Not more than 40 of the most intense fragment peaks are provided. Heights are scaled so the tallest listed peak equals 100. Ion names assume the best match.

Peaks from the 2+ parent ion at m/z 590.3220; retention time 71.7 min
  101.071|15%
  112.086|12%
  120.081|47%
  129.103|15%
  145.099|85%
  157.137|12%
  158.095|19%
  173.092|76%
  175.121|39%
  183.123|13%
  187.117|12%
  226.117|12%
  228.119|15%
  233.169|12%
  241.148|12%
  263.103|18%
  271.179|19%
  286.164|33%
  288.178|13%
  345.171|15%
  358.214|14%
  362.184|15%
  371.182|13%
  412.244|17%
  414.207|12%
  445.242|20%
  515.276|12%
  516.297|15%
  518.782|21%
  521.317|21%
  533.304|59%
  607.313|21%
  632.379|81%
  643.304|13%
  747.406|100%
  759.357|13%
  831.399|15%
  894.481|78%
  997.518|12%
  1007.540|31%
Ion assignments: y1 +R (175.121), y5 (533.304), y6 +V (632.379), y7 +D (747.406), y8 +F (894.481), y9 +L (1007.540), b2 +TA (173.092), y1-NH3 (158.095), y2-NH3 (271.179), y3-NH3 (358.214), y4-NH3 (445.242), a2 (145.099), int FD (263.103), immonium F (120.081)
Possible identities:
- TALFDVASSLR, probability 99%
Elemental formula: C52H86N14O17 | Calculated monoisotopic mass: 1178.6295 Da | Bond coverage: 6 of 10 | Order not fixed by the main ion series: T1-A2, A7-L10

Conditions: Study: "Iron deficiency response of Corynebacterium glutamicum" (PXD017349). Biological source: Corynebacterium glutamicum ATCC 13032. The study examines how the soil bacterium Corynebacterium glutamicum adjusts its proteome to iron limitation during growth in glucose minimal medium. Wild-type cells were grown with regular (36 µM) or low (1 µM) iron in biological triplicates, with technical replicates, and harvested in late exponential phase. They were analysed by shotgun nanoLC-MS/MS and SWATH-MS quantification. Conditions of this sample: strain: ATCC 13032; genotype: wild type; material: cells; medium: glucose minimal medium; time: late exponential phase; treatment: regular iron; dose: 36 µM iron. Enzyme used for proteolysis: trypsin. Instrument of acquisition: TripleTOF 6600.